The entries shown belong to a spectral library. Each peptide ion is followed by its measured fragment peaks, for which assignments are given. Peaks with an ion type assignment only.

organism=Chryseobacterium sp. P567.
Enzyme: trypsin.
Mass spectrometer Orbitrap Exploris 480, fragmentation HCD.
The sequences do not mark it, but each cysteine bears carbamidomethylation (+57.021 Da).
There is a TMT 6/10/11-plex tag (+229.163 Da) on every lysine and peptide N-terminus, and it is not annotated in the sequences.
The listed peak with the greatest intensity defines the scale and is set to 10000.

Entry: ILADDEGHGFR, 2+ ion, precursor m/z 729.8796
230.170[10000] = cleaved tag
702.332[7454] = y6
1116.506[6045] = y10
343.254[5755] = b1
757.428[5447] = b5
817.357[4558] = y7
315.259[4155] = a1
110.071[3916] = imm H
573.289[3837] = y5
943.493[3280] = b7
1003.422[3230] = y9
642.401[3177] = b4
175.119[2861] = y1
456.338[2792] = b2
569.291[2445] = b9++
886.471[2083] = b6
720.875[1789] = precursor-H2O++
540.780[1378] = b8++
932.382[1194] = y8
527.375[1005] = b3
379.209[844] = y3
120.081[702] = imm F
1080.550[689] = b8
195.087[645] = internal GH
684.322[638] = y6-H2O
1137.571[548] = b9
800.333[539] = y7-NH3
516.266[536] = y4
925.488[527] = b7-H2O
556.263[503] = y5-NH3
158.093[485] = y1-NH3
1052.561[472] = a8
685.306[444] = y6-NH3
1099.484[442] = y10-NH3
858.476[436] = a6
167.093[400] = internal GH-CO
560.285[399] = b9-H2O++
Confidence: 99%

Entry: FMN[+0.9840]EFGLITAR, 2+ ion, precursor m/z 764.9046
906.503[10000] = y8
230.170[7616] = cleaved tag
623.306[7415] = b3
956.438[3828] = b6
1069.521[3794] = b7
377.239[3705] = b1
175.119[3690] = y1
1021.530[3294] = y9
1152.571[2513] = y10
777.459[2117] = y7
752.348[1995] = b4
349.244[1970] = a1
508.279[1611] = b2
120.081[1469] = imm F
1041.527[1414] = a7
1182.605[1142] = b8
330.177[1078] = y3-NH3
158.092[847] = y1-NH3
229.129[821] = y2-NH3
347.204[749] = y3
755.900[690] = precursor-H2O++
1004.503[651] = y9-NH3
173.092[629] = internal TA
246.156[614] = y2
480.284[569] = a2
888.493[548] = y8-H2O
1003.521[518] = y9-H2O
899.412[510] = b5
460.285[466] = y4
630.389[436] = y6
112.087[396] = imm R-NH3
318.180[359] = internal FGL
145.097[342] = internal TA-CO
215.138[312] = internal IT
Confidence: 99%